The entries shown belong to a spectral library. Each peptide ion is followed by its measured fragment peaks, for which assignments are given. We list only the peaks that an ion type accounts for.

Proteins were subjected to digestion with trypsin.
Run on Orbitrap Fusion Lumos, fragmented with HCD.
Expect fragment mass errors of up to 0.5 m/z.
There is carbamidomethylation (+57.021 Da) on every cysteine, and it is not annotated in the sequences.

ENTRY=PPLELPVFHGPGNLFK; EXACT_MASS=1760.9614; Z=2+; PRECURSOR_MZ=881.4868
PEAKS
308.35 ; intensité 14 = b3
437.42 ; intensité 60 = b4
438.39 ; intensité 12 = b4 M+1
522.50 ; intensité 34 = a5
550.47 ; intensité 51 = b5
551.46 ; intensité 14 = b5 M+1
675.57 ; intensité 19 = y6
678.53 ; intensité 29 = b13++
732.56 ; intensité 44 = y7
733.56 ; intensité 16 = y7 M+1
808.83 ; intensité 24 = b15++
833.40 ; intensité 44 = y15++
869.59 ; intensité 18 = y8
870.56 ; intensité 11 = y8 M+1
872.91 ; intensité 26 = parent-H2O++
1016.61 ; intensité 15 = y9
1030.66 ; intensité 22 = b9
1031.62 ; intensité 12 = b9 M+1
1087.66 ; intensité 13 = b10
1195.69 ; intensité 12 = y11-NH3
1212.70 ; intensité 100 = y11
1213.68 ; intensité 60 = y11 M+1
1325.80 ; intensité 21 = y12
1326.78 ; intensité 14 = y12 M+1
1454.84 ; intensité 12 = y13
1567.94 ; intensité 11 = y14
How sure: confident, 99%